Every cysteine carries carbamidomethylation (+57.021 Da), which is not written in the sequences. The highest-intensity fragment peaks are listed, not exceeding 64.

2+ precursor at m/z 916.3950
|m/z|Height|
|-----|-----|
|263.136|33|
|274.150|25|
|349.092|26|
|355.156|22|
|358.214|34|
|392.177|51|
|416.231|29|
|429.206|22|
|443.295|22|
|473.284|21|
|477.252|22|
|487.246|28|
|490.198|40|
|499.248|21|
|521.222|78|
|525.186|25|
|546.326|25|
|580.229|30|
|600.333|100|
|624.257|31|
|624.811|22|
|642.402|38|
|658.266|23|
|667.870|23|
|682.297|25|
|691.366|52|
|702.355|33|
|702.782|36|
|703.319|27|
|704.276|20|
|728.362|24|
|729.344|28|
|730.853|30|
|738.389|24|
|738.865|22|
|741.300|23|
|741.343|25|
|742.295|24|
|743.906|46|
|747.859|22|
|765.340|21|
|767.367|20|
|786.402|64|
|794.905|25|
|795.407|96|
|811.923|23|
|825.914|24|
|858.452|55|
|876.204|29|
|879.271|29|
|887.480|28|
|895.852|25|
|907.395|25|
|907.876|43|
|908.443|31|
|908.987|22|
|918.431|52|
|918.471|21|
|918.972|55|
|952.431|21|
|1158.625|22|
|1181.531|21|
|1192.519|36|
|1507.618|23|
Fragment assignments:
263.136	b2
358.214	y3
392.177	b3
429.206	internal WLE
487.246	y4
521.222	b4
600.333	y5
786.402	y6
907.395	precursor-18(2+)
907.876	precursor-17(2+)
Sequences that fit: {"YVEEMYCAWLENPK": "99%"}
PTMs: only the fixed ones
Chemical formula: C83H118N18O25S2
Mass error: -11.0 ppm
Bonds covered: 7 of 13
Neutral mass: 1830.775 Da
Termini: one end was not made by the enzyme

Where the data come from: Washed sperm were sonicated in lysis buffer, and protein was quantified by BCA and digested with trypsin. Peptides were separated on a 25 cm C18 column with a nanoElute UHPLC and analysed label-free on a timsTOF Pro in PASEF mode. Experimental condition: organism: Macaca fascicularis; material: sperm. Cleaved with trypsin. Instrument used: timsTOF Pro.